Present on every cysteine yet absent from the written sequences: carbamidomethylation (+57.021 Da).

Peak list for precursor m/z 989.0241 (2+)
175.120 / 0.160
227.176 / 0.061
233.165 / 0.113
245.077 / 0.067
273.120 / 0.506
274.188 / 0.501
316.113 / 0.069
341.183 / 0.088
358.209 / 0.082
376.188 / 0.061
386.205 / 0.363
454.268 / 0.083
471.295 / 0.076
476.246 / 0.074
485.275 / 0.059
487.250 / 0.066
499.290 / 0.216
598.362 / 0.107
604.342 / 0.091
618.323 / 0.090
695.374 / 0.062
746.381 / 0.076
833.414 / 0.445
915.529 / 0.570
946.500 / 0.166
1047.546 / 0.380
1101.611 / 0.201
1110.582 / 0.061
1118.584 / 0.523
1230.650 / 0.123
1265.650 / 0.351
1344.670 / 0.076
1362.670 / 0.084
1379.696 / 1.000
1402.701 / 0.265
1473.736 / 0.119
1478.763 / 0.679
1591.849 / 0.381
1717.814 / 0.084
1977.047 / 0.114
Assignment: SGQILVNFATISQAASDVR
Conf.: 0.99
Modifications: none
Bonds covered: 14 of 18
From protein: ESAT-6-like protein (esxA, A0ABY3YXD0)
Organism: Streptomyces rimosus
Measured neutral mass: 1976.034 Da
Order not fixed by the main ion series: S1-Q3, S16-D17
Fragment assignments:
175.120 / 0.160 "y1"
227.176 / 0.061 "int IL"
233.165 / 0.113 "?"
245.077 / 0.067 "?"
273.120 / 0.506 "b3"
274.188 / 0.501 "y2"
316.113 / 0.069 "?"
341.183 / 0.088 "?"
358.209 / 0.082 "a4"
376.188 / 0.061 "?"
386.205 / 0.363 "b4"
454.268 / 0.083 "?"
471.295 / 0.076 "a5"
476.246 / 0.074 "y4"
485.275 / 0.059 "?"
487.250 / 0.066 "?"
499.290 / 0.216 "b5"
598.362 / 0.107 "b6"
604.342 / 0.091 "?"
618.323 / 0.090 "y6"
695.374 / 0.062 "b7-NH3"
746.381 / 0.076 "y7"
833.414 / 0.445 "y8"
915.529 / 0.570 "?"
946.500 / 0.166 "y9"
1047.546 / 0.380 "y10"
1101.611 / 0.201 "?"
1110.582 / 0.061 "?"
1118.584 / 0.523 "y11"
1230.650 / 0.123 "?"
1265.650 / 0.351 "y12"
1344.670 / 0.076 "?"
1362.670 / 0.084 "y13-NH3"
1379.696 / 1.000 "y13"
1402.701 / 0.265 "?"
1473.736 / 0.119 "?"
1478.763 / 0.679 "y14"
1591.849 / 0.381 "y15"
1717.814 / 0.084 "?"
1977.047 / 0.114 "precursor"

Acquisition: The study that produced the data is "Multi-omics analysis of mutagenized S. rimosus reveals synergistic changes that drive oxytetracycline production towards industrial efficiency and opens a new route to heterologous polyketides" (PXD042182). Organism(s): Streptomyces rimosus subsp. rimosus. Glass-bead lysis in ammonium bicarbonate, trifluoroethanol, DTT/iodoacetamide, trypsin digestion, SepPak cleanup; nanoLC C18 67 min gradient on Q Exactive Plus, data-dependent top 10 HCD; MaxQuant label-free quantification. Recorded for this sample: material: cells. Digestion was done with trypsin. Peaks come from MaxQuant's processed lists, in which most multiply charged fragments are given as 1+.